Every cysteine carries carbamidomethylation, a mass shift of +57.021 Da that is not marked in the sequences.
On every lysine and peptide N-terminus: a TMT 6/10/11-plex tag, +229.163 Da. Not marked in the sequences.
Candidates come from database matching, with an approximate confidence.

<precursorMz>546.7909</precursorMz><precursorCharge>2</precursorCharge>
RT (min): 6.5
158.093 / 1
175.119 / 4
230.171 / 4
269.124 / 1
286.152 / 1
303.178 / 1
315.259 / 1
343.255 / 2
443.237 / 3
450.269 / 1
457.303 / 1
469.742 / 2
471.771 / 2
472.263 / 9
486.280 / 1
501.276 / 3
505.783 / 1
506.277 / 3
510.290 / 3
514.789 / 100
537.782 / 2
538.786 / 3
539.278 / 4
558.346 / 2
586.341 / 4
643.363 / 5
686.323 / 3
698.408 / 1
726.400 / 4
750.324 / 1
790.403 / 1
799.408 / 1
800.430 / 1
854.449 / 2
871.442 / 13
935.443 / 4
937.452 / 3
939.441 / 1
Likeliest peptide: LNEGM(+15.99)QR
Confidence: high
PTMs: oxidation on M5 | Precursor error: +7.0 ppm | Cleavages seen: 6 of 6 | From protein: Plasma membrane ATPase (PMA2, Q93Z22) | Position in protein: 1056-1062 | Taxon: Chlamydomonas reinhardtii | Neutral mass: 1091.567 Da | Stretches of unproven order: none
Peak labels:
y1-NH3+: 158.093
y1+: 175.119
intact tag: 230.171
y2-NH3+: 286.152
y2+: 303.178
a1+: 315.259
b1+: 343.255
y4-CH4SO+: 443.237
b2+: 457.303
precursor-CH4SO++: 514.789
precursor-H2O++: 537.782
a3+: 558.346
b3+: 586.341
b4+: 643.363
y6-CH4SO+: 686.323
b5-CH4SO+: 726.400
y6+: 750.324
b5+: 790.403

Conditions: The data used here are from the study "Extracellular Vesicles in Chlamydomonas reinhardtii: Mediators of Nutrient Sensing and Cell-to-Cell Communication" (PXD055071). Material from Chlamydomonas reinhardtii was analysed. Experimental condition: material: extracellular vesicles from culture medium. Digestion was done with trypsin. The spectra come from Orbitrap Fusion, and fragmentation was by HCD.